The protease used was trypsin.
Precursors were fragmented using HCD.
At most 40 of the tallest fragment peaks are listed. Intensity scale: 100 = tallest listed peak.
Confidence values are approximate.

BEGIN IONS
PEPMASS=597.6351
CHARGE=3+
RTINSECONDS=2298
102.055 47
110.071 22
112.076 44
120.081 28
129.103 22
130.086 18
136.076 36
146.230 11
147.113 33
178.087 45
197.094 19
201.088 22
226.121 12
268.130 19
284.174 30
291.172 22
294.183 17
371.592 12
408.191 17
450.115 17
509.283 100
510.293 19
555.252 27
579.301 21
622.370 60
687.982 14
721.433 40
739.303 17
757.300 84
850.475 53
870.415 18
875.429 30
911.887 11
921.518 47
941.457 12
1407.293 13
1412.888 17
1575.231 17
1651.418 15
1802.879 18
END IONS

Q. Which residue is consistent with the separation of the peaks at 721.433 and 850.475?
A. Observed difference: 129.042. Matching residue: glutamate (E). Residue mass: 129.043.

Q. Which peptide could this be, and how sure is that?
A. [Acetyl]-PGATGESDLAEVLPQHK (0.99)

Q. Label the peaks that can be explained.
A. y1 at 147.113, y2 at 284.174, y4 at 509.283, y5 at 622.370, y6 at 721.433, y7 at 850.475, y8 at 921.518, b2 at 197.094, b3 at 268.130, b6 at 555.252, b8 at 757.300, y1-H2O at 129.103, y1-NH3 at 130.086, b5-H2O at 408.191, b8-H2O at 739.303, a1 at 112.076, internal-AE at 201.088, internal-PQ at 226.121, E immonium at 102.055, H immonium at 110.071

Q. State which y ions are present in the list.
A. y1, y2, y4, y5, y6, y7 and y8.

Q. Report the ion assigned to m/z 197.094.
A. The identity of the m/z 197.094 peak is b2: the first 2 residues (PG), charge 1+.

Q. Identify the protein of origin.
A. Acyl-CoA dehydrogenase family member 11 (ACAD11, Q709F0), residues 3 to 19.